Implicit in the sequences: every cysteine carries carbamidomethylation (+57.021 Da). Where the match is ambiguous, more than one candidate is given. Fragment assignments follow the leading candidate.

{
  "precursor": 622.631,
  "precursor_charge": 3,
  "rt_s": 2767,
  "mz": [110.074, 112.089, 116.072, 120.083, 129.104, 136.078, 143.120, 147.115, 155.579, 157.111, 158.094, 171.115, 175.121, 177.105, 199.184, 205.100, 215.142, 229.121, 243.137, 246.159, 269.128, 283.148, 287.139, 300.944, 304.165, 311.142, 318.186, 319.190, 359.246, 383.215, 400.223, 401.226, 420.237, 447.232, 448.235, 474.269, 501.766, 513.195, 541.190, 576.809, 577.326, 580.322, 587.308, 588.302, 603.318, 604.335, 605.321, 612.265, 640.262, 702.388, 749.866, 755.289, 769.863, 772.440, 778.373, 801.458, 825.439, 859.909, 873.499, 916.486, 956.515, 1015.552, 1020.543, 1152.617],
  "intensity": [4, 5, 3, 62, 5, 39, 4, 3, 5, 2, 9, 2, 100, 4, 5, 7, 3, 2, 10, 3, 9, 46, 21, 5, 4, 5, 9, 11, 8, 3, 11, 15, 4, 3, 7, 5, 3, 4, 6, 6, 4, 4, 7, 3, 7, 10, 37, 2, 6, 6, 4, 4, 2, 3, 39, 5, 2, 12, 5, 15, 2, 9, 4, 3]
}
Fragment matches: y1 = 175.121; imm. F = 120.083; a2 = 283.148; y14²⁺ = 778.373; imm. Y = 136.078; y8 = 916.486; y7²⁺ = 401.226; y15²⁺ = 859.909; y1-NH3 = 158.094; y9 = 1015.552; y3 = 359.246; y5 = 603.318; y6 = 702.388; y10²⁺ = 576.809; b2 = 311.142; y7 = 801.458; y4 = 474.269; imm. R-NH3 = 112.089; y13²⁺ = 749.866; imm. H = 110.074; y10 = 1152.617; y2 = 246.159; internal VE = 229.121; y1-H2O = 157.111; y14-NH3²⁺ = 769.863
Proposed sequence: FYGGCEHVDVVEDIAR 0.99
Formula: C81H120N22O27S
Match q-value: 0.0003

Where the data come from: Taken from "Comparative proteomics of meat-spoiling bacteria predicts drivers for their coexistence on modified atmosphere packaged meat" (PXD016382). Sample conditions: material: bacterial cells; medium: meat simulation medium; time: exponential growth phase. Proteolytic enzyme: trypsin. Precursors were fragmented using HCD; instrument: Q Exactive HF-X.